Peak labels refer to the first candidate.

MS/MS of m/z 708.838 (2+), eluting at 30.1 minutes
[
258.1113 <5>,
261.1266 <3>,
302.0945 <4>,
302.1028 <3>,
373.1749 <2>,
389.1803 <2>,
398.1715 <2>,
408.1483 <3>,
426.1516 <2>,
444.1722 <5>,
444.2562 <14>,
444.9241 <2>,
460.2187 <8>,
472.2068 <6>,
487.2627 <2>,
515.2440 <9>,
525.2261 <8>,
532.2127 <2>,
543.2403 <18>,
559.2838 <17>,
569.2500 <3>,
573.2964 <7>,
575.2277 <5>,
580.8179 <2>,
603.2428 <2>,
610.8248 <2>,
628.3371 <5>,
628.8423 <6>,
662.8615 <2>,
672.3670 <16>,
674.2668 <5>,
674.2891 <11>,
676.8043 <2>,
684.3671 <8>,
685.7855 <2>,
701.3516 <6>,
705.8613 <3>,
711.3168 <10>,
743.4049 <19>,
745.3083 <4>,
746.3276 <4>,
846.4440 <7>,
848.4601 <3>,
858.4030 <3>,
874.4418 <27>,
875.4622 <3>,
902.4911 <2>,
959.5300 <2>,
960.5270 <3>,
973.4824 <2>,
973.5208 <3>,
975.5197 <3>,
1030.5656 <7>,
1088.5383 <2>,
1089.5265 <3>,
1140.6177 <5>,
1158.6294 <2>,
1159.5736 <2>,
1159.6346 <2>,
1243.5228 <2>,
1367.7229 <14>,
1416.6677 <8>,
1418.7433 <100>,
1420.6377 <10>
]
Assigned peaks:
* 444.26 = y4
* 559.28 = y5
* 672.37 = y6
* 743.40 = y7
* 874.44 = y8
* 973.52 = y9
* 487.26 = y9^2
* 1088.54 = y10
* 1159.57 = y11
* 258.11 = b3
* 444.17 = b5
* 543.24 = b6
* 858.40 = b9
* 525.23 = b6-H2O
* 515.24 = a6
Call: AADADVMAIDPATR - near certain, 99%
Modifications: none; Monoisotopic mass: 1415.6715 Da; Intensity explained: 33%; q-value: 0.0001; Observed mass: 1415.661 Da

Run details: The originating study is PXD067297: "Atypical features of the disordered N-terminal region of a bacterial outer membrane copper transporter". The sample analysed here came from Caulobacter vibrioides NA1000. Sample conditions: strain: NA1000; medium: PYE. The peptides come from proteins digested with trypsin. Instrument used: timsTOF Pro.